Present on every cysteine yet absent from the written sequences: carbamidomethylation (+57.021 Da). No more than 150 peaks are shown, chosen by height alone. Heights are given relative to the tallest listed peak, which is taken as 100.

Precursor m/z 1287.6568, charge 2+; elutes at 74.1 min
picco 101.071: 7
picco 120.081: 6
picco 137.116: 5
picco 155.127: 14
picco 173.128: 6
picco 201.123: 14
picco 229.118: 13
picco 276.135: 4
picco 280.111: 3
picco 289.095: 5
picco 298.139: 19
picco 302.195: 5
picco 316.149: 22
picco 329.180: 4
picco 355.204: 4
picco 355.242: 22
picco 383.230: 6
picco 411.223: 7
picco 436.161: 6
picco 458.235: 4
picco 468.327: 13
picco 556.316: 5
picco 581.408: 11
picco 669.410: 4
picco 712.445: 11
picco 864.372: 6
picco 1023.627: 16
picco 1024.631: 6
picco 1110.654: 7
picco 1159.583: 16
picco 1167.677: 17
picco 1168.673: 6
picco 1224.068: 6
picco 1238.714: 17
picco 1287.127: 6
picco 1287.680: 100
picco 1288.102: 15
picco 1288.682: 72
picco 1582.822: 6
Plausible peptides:
1) VESIQCFQNTEAGSPTIMLLSLK(+8), firm, 99%
Modified residues: a heavy SILAC label on K23 | Chemical formula: C105[13C]6H184N26[15N]2O37S2 | Monoisotopic mass: 2573.2961 Da | Precursor mass error: +1.2 ppm | Share of listed intensity explained: 52% | Bonds covered: 13 of 22 | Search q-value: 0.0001 | From protein: Helicase-like transcription factor (HLTF, Q14527) | Location: 891-913 | Protein's organism: Homo sapiens
Annotated peaks: 101.071: Imm-Q; 120.081: Imm-F; 137.116: y1-18; 155.127: y1; 201.123: a2; 229.118: b2; 276.135: int FQ; 289.095: int QC; 298.139: b3-18; 316.149: b3; 329.180: int SIQ; 355.242: y3; 411.223: b4-18; 436.161: int QCF; 468.327: y4; 556.316: int PTIML; 581.408: y5; 712.445: y6; 864.372: b7; 1023.627: y9; 1024.631: y9 iso1; 1110.654: y10; 1167.677: y11; 1168.673: y11 iso1; 1238.714: y12; 1582.822: y15

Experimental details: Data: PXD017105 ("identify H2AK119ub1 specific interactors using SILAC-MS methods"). The sample was taken from Homo sapiens. Conditions of this sample: strain: HEK293T; material: nuclear extract pull-down; extract: mononucleosome pull-down, in-gel digest; bait: H2AK119ub1 mononucleosome and unmodified H2A mononucleosome mixed. Protease: trypsin. Recorded with HCD fragmentation (instrument: Q Exactive).